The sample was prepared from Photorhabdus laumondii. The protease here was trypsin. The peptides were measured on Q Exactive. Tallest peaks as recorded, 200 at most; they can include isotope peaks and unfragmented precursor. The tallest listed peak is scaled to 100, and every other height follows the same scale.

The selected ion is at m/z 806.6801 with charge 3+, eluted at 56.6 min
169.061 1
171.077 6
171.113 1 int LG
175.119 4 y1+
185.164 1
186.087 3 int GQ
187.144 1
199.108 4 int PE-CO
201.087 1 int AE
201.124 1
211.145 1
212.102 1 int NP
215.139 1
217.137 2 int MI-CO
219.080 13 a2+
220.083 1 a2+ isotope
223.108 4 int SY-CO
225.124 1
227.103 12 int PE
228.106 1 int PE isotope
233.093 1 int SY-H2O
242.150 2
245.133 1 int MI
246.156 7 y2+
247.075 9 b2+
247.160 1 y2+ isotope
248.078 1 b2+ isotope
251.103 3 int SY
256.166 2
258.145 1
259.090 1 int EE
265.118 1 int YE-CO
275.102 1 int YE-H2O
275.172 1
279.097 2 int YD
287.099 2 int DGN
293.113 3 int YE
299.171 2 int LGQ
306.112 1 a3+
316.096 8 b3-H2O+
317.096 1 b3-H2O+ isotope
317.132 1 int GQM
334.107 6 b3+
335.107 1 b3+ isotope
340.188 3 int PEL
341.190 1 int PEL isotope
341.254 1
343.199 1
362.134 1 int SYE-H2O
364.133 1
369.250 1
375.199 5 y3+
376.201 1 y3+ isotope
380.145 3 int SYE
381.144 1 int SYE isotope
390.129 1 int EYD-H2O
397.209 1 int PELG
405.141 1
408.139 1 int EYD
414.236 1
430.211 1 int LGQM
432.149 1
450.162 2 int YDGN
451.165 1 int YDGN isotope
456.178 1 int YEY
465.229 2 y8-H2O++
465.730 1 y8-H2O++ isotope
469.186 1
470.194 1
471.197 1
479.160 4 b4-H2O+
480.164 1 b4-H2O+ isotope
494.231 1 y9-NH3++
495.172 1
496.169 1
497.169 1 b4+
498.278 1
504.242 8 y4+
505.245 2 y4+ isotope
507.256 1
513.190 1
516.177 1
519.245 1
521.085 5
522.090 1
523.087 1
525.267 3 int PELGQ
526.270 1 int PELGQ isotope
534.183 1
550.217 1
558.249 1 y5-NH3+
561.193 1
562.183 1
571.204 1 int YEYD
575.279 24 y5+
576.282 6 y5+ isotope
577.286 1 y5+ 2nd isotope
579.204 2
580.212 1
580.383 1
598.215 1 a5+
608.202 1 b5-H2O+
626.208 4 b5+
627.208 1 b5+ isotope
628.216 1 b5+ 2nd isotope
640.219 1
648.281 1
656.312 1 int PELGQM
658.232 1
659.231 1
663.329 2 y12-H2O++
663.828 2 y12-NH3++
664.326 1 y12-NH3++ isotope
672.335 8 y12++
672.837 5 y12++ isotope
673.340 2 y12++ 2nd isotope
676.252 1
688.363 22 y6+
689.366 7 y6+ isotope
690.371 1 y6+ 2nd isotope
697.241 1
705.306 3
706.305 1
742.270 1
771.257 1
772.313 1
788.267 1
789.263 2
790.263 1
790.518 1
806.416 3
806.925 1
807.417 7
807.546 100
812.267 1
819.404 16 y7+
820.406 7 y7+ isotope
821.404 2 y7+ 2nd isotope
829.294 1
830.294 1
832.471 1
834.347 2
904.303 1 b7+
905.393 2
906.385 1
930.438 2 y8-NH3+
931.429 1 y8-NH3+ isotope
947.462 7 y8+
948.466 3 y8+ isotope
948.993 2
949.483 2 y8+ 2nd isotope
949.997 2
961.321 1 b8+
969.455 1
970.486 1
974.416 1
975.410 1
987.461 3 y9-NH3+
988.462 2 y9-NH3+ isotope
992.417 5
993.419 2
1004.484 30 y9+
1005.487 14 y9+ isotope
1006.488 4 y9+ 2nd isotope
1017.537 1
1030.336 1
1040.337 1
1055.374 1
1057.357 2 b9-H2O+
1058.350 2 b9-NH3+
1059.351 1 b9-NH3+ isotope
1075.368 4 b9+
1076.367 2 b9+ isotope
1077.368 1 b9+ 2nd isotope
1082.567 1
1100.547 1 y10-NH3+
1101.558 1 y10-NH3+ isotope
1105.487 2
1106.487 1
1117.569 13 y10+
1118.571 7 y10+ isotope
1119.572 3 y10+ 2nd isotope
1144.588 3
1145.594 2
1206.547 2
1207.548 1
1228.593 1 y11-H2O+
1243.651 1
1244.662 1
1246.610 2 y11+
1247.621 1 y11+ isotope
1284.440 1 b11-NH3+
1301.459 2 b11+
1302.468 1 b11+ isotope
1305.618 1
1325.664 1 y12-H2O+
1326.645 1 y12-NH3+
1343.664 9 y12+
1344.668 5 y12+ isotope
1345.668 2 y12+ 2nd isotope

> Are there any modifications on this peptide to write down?
No, none.

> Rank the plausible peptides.
1. DMSYEYDGNPELGQMIAEEAR	firm
Probable co-eluting peptide: VGVIVGAEQEVAEIAK/2 at m/z 806.45, with b3+ 256.17, b4+ 369.25, y11+ 1144.59, y12+ 1243.65